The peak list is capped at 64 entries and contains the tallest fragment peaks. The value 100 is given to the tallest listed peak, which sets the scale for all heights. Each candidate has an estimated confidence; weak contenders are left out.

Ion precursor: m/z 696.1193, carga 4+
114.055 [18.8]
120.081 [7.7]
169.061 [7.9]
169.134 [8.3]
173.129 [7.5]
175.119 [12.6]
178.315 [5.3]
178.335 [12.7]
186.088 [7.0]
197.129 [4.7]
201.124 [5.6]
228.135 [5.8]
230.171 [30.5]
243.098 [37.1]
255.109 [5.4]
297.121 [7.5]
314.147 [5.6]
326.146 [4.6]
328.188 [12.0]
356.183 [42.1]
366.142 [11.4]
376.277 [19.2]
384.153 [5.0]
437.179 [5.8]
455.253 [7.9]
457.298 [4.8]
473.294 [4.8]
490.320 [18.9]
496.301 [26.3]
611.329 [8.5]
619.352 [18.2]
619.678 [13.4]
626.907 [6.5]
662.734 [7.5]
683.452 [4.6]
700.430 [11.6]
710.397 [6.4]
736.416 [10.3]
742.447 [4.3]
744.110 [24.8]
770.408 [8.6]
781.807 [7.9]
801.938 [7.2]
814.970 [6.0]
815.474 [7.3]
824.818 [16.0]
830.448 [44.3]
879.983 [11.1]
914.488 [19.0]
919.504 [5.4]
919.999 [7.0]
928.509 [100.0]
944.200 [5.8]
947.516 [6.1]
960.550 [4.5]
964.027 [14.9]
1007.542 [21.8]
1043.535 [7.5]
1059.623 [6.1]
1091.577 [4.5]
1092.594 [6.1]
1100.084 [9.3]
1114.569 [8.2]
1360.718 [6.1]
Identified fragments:
- y1 +R, 175.119
- y4 +ALH, 496.301
- y5 +D, 611.329
- y6 +V, 710.397
- y8 +GF, 914.488
- y9 +E, 1043.535
- y10 +A, 1114.569
- y11^2 +K[TMT6plex], 736.416
- y12^2 +M, 801.938
- y13^2 +G, 830.448
- y14^2 +V, 879.983
- y15^2 +P, 928.509
- y16^2 +A, 964.027
- y17^2 +S, 1007.542
- y19^2 +GQ, 1100.084
- b1 +[Acetyl]-A, 114.055
- b2 +E, 243.098
- b3 +L, 356.183
- b4 +V, 455.253
- y15-H2O^2, 919.504
- y15-NH3^2, 919.999
- y19-NH3^2, 1091.577
- a3, 328.188
- int. PV-CO, 169.134
- int. QG, 186.088
- int. PV, 197.129
- int. VQ, 228.135
- int. QGQ, 314.147
- int. PVGMK[TMT6plex], 742.447
- immonium F, 120.081
- whole tag, 230.171
Proposed peptides:
#1 [Acetyl]-AELVQGQSAPVGMK[TMT6plex]AEGFVDALHR (99%)
Modifications: acetylation on the N-terminus and a TMT 6/10/11-plex tag on K14
Monoisotopic mass: 2780.4482 Da
Precursor mass error: -0.1 ppm
Cleavages seen: 19 of 23
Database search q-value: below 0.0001
Source protein: Far upstream element-binding protein 3 (FUBP3, Q96I24)
Protein positions: 2-25
Protein's organism: Homo sapiens
Observed mass: 2780.448 Da
Stretches of unproven order: G6-Q7, G17-F18, A21-H23

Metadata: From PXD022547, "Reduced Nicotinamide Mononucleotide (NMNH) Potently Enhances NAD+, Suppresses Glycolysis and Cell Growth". The sample was obtained from Homo sapiens. The protein sample was treated with trypsin for digestion. Acquisition: HCD on Orbitrap Fusion Lumos.